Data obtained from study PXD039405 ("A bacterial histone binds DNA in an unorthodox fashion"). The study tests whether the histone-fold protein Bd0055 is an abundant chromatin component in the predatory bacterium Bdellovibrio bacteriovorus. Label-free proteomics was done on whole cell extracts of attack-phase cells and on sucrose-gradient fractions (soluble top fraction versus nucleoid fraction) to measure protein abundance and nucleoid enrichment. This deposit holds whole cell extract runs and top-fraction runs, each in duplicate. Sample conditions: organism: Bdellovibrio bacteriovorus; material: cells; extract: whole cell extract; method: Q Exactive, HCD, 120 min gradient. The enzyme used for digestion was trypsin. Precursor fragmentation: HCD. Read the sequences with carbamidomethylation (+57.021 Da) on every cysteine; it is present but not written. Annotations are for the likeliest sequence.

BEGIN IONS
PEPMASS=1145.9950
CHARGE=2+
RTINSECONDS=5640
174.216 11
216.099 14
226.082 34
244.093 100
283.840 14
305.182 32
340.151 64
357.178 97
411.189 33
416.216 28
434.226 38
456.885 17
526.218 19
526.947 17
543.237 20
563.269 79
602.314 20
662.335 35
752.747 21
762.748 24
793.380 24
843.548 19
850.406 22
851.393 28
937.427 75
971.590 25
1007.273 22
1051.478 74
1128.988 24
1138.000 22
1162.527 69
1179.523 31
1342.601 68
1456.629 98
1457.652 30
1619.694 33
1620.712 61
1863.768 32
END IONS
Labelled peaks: 305.182 y3, 434.226 y4, 563.269 y5, 662.335 y6, 793.380 y7, 850.406 y8, 937.427 y9, 1051.478 y10, 1179.523 y11, 1342.601 y12, 1456.629 y13, 1619.694 y14, 1863.768 y16, 244.093 b2, 357.178 b3, 543.237 b5, 416.216 y4-H2O, 1162.527 y11-NH3, 226.082 b2-H2O, 340.151 b3-NH3, 411.189 b4-NH3, 526.218 b5-NH3, 216.099 a2
Peptide: QDIADEYNYQNSGMVEEGTK, 99%
Formula: C95H143N25O39S; Intensity explained: 76%; Cleavages seen: 16 of 19; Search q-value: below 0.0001; Stretches of unproven order: Q1-D2, G18-K20